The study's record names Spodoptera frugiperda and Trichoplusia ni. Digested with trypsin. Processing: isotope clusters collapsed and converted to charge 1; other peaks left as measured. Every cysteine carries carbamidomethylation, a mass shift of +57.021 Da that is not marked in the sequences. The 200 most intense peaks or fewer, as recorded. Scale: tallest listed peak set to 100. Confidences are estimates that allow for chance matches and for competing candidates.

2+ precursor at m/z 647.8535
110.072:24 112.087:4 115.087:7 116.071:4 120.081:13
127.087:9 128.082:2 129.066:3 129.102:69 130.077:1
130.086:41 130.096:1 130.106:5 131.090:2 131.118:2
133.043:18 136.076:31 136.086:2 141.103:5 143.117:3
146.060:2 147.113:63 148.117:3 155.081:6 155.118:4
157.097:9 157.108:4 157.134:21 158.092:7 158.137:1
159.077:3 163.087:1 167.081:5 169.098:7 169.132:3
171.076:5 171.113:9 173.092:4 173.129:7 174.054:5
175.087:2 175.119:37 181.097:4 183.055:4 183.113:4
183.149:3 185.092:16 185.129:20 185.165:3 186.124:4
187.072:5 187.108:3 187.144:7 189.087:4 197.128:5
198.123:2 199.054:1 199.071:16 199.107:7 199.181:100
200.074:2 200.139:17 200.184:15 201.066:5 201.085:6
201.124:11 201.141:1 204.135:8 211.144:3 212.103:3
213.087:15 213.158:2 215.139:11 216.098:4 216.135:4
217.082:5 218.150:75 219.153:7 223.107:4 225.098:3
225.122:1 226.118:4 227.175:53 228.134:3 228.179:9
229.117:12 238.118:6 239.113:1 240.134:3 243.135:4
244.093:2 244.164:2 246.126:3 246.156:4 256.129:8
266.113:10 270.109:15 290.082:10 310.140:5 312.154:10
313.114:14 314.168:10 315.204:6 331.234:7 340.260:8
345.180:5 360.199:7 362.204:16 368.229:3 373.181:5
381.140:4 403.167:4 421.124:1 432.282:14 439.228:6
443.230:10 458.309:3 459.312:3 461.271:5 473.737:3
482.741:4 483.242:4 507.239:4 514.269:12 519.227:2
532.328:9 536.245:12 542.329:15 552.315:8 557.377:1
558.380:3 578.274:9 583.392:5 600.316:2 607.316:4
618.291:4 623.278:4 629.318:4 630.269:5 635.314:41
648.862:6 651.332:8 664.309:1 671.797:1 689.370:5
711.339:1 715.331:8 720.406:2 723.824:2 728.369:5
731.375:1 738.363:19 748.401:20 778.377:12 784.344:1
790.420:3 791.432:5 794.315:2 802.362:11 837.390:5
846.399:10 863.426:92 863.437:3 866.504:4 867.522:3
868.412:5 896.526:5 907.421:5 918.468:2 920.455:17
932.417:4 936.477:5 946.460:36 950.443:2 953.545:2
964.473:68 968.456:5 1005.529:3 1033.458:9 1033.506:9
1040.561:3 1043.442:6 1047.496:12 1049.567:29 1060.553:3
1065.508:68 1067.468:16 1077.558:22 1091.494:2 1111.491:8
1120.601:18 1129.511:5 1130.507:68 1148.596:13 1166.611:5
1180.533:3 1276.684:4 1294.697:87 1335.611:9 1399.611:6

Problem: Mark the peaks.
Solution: y1 at 147.113; y2 at 218.150; y3 at 331.234; y4 at 432.282; b3 at 373.181; b4 at 536.245; b5 at 635.314; b6 at 748.401; b7 at 863.426; b8 at 964.473; b8^2 at 482.741; b9 at 1077.558; b10 at 1148.596; y1-H2O at 129.102; y1-NH3 at 130.086; y2-H2O at 200.139; y2-NH3 at 201.124; b5-NH3 at 618.291; b6-NH3 at 731.375; b7-NH3 at 846.399; b8-H2O at 946.460; b8-H2O^2 at 473.737; a5 at 607.316; a6 at 720.406; a8 at 936.477; a9 at 1049.567; a10 at 1120.601; prec at 1294.697; R-NH3 immonium at 112.087; Y immonium at 136.076; y1-NH3+i at 131.090; y1+i at 148.117; y2+i at 219.153; b8^2+i at 483.242

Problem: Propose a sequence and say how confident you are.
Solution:
#1 RSEYVLDTIAK (99%)

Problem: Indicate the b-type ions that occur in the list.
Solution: b3, b4, b5, b6, b7, b8, b9 and b10.